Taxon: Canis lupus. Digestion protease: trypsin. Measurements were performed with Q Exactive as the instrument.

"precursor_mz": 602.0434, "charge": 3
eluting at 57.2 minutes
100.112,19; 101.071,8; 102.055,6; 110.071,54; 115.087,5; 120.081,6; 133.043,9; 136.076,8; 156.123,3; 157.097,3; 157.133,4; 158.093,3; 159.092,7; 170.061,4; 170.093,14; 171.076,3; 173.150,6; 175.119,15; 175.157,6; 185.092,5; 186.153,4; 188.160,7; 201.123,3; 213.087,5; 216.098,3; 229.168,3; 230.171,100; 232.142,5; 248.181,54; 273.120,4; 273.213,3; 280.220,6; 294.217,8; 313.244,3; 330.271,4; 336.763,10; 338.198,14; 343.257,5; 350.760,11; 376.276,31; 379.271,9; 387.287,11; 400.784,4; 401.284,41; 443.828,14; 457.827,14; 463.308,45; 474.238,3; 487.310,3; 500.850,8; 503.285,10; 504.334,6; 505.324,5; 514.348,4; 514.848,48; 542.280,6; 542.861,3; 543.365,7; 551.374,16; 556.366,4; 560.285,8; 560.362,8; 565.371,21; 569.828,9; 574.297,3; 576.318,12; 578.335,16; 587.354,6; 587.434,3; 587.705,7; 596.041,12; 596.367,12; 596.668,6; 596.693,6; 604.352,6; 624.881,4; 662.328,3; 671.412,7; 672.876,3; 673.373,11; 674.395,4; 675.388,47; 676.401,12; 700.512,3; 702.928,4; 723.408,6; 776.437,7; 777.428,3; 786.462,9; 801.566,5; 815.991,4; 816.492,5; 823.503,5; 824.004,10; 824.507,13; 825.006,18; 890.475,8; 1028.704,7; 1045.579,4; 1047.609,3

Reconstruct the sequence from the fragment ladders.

Precursor at m/z 602.0434 and 3+, hence neutral mass 1803.108 Da.

y ladder, read from the C-terminal end, beginning with water plus a proton (19.018):
y1 376.276: +357.258 = K(+229.16)
y2 463.308: +87.032 = S
y3 578.335: +115.027 = D
y4 675.388: +97.053 = P
y5 776.437: +101.049 = T
y6 890.475: +114.038 = N
Remainder from the last y ion to MH+: 913.64 = a gap (residues unknown)

From the N-terminus, the b series, with one proton (1.007) as its origin:
b1 587.434: +586.427 = K(+229.16) with the terminal +229.16
b2 700.512: +113.078 = L/I
b3 801.566: +101.054 = T

Joining the ladders at b 801.566 and y 890.475: 113.08 = L/I

The match is the peptide [TMT6plex]-K[TMT6plex]LTINTPDSK[TMT6plex]. Its calculated mass is 1803.107 Da. The ladders do not distinguish L from I.

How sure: confident
Interpreted peaks: y1 +K[TMT6plex] (376.276); y2 +S (463.308); y3 +D (578.335); y4 +P (675.388); y4 2+ (338.198); y5 +T (776.437); y6 +N (890.475); b1 +[TMT6plex]-K[TMT6plex] (587.434); b1 2+ (294.217); b2 +L (700.512); b2 2+ (350.760); b3 +T (801.566); b3 2+ (401.284); b4 2+ +I (457.827); b5 2+ +N (514.848); b6 2+ +T (565.371); b8 2+ +PD (671.412); b6-H2O 2+ (556.366); p-H2O 3+ (596.041); p-NH3 3+ (596.367); tag ion (230.171)